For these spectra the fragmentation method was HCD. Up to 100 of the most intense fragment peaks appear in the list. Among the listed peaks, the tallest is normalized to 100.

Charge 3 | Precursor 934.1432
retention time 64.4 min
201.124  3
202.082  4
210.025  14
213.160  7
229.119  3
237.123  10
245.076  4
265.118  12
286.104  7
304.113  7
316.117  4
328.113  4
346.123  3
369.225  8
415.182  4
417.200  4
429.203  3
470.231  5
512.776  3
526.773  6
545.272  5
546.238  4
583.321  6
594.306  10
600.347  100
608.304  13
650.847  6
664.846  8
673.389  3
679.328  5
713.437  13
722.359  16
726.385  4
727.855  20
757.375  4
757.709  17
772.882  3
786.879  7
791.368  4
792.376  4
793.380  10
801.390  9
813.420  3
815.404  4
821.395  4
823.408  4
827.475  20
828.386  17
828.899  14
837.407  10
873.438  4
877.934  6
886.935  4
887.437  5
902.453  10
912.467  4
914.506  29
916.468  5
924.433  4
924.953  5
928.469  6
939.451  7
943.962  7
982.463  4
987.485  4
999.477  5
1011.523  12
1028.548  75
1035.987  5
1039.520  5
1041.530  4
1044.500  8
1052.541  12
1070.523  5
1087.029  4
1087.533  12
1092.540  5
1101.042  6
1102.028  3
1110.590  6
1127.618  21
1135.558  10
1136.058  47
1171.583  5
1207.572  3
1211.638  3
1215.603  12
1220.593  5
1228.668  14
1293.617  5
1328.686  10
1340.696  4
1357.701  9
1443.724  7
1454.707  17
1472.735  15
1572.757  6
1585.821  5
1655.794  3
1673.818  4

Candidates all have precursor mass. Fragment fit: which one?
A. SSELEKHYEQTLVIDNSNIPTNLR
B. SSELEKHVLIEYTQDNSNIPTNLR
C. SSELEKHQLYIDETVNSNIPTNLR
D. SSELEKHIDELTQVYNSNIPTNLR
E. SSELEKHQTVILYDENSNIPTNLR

Answer: C, SSELEKHQLYIDETVNSNIPTNLR.

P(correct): 99%
Peak labels:
ion	m/z
y5	600.35
y9	1028.55
y8	914.51
y10	1127.62
y7	827.48
b12^2	722.36
y13	1472.74
b14-17^2	828.90
y11	1228.67
y6	713.44
b10^2	608.30
y9-17	1011.52
b10	1215.60
b9	1052.54
b7-18	793.38
b14^2	837.41
b11	1328.69
y12	1357.70
b11^2	664.85
b18^2	1044.50
b3	304.11
b13^2	786.88
b8	939.45
b3-18	286.10
b12	1443.72
b16^2	943.96
precursor-17^3	928.47
b9^2	526.77
b15-18^2	877.93
b19^2	1101.04
y5-17	583.32
y10-17	1110.59
b13	1572.76
b15^2+i	887.44
b8^2	470.23
y14	1585.82
b18-17^2	1035.99
b5	546.24
b15^2	886.94
DET-18 internal	328.11
DE internal	245.08
b14	1673.82
b4	417.20
b17^2	987.49
NS internal	202.08
y11-17	1211.64
ID internal	229.12
DET internal	346.12
b14-18	1655.79
TV internal	201.12